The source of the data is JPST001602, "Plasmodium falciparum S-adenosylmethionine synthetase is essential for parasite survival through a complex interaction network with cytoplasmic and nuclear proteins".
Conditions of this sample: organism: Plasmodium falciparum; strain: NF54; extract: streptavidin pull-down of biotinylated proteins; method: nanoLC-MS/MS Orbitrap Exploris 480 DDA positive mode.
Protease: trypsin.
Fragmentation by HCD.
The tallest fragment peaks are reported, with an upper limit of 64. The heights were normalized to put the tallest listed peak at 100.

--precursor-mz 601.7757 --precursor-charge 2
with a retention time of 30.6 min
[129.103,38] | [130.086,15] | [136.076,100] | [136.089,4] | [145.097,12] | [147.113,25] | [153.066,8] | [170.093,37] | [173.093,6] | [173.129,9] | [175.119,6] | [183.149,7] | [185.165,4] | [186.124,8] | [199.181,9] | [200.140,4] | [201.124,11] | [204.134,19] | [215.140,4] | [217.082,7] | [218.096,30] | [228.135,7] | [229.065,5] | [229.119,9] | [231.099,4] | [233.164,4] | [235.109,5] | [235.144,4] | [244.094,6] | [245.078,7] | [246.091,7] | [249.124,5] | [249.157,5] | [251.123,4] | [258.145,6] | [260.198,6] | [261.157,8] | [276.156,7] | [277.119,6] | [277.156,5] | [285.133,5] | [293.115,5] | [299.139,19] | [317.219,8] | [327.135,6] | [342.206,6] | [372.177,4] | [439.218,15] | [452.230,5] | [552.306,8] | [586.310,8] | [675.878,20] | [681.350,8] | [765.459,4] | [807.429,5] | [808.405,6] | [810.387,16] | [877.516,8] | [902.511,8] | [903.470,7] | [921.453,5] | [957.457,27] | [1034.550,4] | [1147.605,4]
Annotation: 136.076 immonium Y, 129.103 y1-H2O, 218.096 a2, 957.457 y7, 147.113 y1, 810.387 y6, 130.086 y1-NH3, 439.218 y3, 681.350 y5, 552.306 y4, 246.091 b2, 276.156 y2, 258.145 y2-H2O, 229.065 b2-NH3, 372.177 internal-EEL
Top hit: NMFEELYEK (99%)
Modified residues: none
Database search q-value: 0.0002
Measured neutral mass: 1201.537 Da